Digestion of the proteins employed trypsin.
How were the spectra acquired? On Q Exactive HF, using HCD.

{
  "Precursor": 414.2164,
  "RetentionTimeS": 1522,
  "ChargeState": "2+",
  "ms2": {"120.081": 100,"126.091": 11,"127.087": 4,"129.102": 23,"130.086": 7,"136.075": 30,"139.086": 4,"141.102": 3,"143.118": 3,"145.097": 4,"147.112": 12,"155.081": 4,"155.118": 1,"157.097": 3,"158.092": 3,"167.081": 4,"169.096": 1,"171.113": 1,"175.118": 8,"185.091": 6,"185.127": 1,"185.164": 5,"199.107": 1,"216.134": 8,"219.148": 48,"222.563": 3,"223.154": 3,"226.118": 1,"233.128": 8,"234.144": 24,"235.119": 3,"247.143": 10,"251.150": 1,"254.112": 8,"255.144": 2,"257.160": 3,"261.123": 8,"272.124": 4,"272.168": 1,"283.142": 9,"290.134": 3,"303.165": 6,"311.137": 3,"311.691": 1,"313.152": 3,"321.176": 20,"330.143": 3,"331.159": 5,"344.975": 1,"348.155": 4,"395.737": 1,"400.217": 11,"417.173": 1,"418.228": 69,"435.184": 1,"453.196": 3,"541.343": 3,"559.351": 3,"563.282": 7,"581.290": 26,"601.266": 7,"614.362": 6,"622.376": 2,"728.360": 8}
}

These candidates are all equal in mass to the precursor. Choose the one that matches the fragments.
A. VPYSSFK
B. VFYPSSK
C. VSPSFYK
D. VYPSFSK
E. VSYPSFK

Candidate B. Matched b and y ions stand at 2 for A, 7 for B, 2 for C, 3 for D and 2 for E.

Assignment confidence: 0.99
Fragment ions: {"y1": 147.112, "y2": 234.144, "y3": 321.176, "y4": 418.228, "y5": 581.290, "y6": 728.360, "b2": 247.143, "y1-H2O": 129.102, "y1-NH3": 130.086, "y2-H2O": 216.134, "y3-H2O": 303.165, "y4-H2O": 400.217, "y5-H2O": 563.282, "a2": 219.148, "int PS-CO": 157.097, "int PS-H2O": 167.081, "int PS": 185.091, "int YP-CO": 233.128, "int PSS-H2O": 254.112, "int YP": 261.123, "int PSS": 272.124, "int FY-CO": 283.142, "int FY": 311.137, "int YPS-H2O": 330.143, "int YPS": 348.155, "int YPSS": 435.184, "Imm-F": 120.081, "Imm-Y": 136.075}